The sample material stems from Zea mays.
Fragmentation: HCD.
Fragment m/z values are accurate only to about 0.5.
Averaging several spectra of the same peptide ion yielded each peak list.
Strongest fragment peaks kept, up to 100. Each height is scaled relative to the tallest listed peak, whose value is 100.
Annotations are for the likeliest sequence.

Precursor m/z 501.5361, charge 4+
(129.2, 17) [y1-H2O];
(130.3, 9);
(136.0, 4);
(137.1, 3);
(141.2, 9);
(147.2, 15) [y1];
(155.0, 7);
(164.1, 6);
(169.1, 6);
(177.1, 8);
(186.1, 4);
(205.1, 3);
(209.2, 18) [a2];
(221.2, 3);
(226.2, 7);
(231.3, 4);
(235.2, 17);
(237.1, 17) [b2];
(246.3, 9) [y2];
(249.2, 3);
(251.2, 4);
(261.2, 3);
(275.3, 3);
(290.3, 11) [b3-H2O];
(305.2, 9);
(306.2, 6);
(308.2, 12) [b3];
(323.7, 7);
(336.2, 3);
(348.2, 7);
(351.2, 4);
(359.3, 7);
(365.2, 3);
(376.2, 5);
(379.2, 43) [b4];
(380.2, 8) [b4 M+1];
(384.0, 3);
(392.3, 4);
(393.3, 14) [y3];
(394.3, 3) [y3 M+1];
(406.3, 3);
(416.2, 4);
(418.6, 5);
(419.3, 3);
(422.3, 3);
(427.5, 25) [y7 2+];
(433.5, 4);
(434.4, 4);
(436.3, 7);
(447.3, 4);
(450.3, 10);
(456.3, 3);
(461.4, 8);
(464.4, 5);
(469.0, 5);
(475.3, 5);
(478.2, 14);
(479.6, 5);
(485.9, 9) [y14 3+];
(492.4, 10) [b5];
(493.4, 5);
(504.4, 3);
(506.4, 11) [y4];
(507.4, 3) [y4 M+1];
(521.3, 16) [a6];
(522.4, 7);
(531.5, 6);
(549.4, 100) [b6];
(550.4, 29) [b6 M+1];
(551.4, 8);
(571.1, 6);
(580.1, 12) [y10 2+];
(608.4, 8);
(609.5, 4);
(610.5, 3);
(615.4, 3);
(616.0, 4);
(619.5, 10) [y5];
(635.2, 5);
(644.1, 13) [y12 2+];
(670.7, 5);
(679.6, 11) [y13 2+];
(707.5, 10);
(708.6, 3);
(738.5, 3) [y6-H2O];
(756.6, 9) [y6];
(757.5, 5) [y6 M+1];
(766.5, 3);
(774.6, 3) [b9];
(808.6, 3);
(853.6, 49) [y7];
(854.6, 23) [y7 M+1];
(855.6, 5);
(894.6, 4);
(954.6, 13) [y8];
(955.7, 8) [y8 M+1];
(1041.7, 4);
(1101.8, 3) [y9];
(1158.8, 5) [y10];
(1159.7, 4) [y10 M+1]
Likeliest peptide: HVAALGPAGAGFTPHLIFVK
ID confidence: 0.99
Alternative assignments: -
Mods: none
Cleavages seen: 18 of 19
Residues the ladder does not order: H1-V2